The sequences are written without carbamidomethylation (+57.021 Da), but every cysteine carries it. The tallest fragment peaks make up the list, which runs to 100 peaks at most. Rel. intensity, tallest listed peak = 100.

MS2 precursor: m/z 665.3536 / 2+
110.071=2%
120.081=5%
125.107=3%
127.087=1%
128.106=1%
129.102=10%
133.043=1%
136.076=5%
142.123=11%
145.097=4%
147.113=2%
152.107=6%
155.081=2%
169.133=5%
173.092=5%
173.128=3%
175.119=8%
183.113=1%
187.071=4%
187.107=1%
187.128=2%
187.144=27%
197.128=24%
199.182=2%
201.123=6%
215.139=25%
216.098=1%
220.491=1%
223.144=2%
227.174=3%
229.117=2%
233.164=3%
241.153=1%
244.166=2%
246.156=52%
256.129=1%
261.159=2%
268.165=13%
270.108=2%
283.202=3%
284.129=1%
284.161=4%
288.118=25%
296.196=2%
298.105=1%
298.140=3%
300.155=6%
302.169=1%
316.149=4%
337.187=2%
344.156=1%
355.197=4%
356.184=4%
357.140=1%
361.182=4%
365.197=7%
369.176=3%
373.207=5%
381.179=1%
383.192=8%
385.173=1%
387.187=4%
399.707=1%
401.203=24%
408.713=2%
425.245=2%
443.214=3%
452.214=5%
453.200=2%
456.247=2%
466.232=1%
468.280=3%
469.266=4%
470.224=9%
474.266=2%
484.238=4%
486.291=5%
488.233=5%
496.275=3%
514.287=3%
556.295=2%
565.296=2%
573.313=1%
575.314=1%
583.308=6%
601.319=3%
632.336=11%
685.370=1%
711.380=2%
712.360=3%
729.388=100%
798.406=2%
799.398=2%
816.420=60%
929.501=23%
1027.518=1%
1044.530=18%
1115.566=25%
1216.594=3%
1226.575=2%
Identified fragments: 127.087: int. PG-CO, 145.097: int. TA-CO, 155.081: int. PG, 173.092: int. TA, 173.128: int. LS-CO, 175.119: y1, 183.113: int. LS-H2O, 187.071: int. AD, 187.144: a2, 197.128: b2-H2O, 201.123: int. LS, 215.139: b2, 229.117: int. DL, 246.156: y2, 256.129: int. PGT, 268.165: b3-H2O, 270.108: int. TAD-H2O, 288.118: int. TAD, 298.140: int. DLS-H2O, 300.155: int. ADL, 316.149: int. DLS, 344.156: y3-NH3, 355.197: int. LSPG, 361.182: y3, 365.197: y7++, 373.207: a4, 383.192: b4-H2O, 387.187: int. ADLS, 399.707: y8-H2O++, 401.203: b4, 408.713: y8++, 456.247: y9-H2O++, 474.266: y4, 484.238: int. PGTID, 486.291: a5, 496.275: b5-H2O, 514.287: b5, 575.314: y5, 583.308: b6-H2O, 601.319: b6, 632.336: y6, 711.380: y7-H2O, 712.360: y7-NH3, 729.388: y7, 798.406: y8-H2O, 799.398: y8-NH3, 816.420: y8, 929.501: y9, 1044.530: y10, 1115.566: y11
Sequences that fit:
1. LTADLSPGTIDAR (0.99)
Theoretical neutral mass: 1328.6936 Da; Precursor error: -0.7 ppm; Intensity explained: 80%; Bond coverage: 11 of 12

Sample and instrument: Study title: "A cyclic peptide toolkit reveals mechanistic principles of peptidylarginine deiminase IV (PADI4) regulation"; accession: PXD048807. The sample comes from Mus musculus. Conditions of this sample: strain: E14 mouse embryonic stem cells; material: cell lysate; genotype: stable expression of human PADI4; extract: cyclic peptide pull-down. Enzymatic digestion was performed using trypsin. Fragment spectra were generated by HCD and measured on Q Exactive.